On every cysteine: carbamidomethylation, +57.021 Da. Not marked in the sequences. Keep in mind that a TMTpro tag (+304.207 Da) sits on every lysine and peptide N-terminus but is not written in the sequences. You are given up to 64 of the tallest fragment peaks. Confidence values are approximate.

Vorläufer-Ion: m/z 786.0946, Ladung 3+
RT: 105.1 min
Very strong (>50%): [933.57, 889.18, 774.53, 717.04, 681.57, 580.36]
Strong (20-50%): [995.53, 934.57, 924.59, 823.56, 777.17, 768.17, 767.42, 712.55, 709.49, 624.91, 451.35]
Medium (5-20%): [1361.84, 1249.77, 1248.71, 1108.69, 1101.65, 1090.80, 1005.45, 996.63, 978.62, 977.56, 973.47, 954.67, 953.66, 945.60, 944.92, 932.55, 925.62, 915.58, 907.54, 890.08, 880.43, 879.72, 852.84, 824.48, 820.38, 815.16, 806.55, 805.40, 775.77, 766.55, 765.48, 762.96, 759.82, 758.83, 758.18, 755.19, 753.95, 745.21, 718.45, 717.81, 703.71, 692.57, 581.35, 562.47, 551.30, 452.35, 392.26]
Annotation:
392.26  b1
451.35  y1
452.35  y1 iso1
551.30  b8(2+)
580.36  y2
581.35  y2 iso1
624.91  b9(2+)
681.57  b10(2+)
692.57  y3-17
709.49  y3
712.55  y10(2+)
717.04  b11(2+)
718.45  b4
767.42  b12(2+)
805.40  b5
820.38  y12(2+)
823.56  y4
889.18  b14(2+)
907.54  y5-17
915.58  b6-18
924.59  y5
925.62  y5 iso1
933.57  b6
953.66  b15(2+)
977.56  y6-18
995.53  y6
996.63  y6 iso1
1090.80  y7-18
1101.65  b8
1108.69  y7
1248.71  b9
1249.77  b9 iso1
1361.84  b10
Best hit: SPTQSQPAFLATNEEK
Probability: 0.99
Also possible: none
Modified residues: only the fixed ones; Calculated monoisotopic mass: 2355.2567 Da; Mass error: +2.2 ppm; Bond coverage: 12 of 15; Neutral mass: 2355.262 Da; Stretches of unproven order: P2-Q4, P7-A8

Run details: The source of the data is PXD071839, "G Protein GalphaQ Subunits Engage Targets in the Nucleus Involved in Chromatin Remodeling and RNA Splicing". The sample derives from Homo sapiens. Peptides were generated by digestion with trypsin. Instrument = Orbitrap Fusion; fragmentation = CID. Low-resolution MS/MS; allow 0.5 m/z on fragment masses.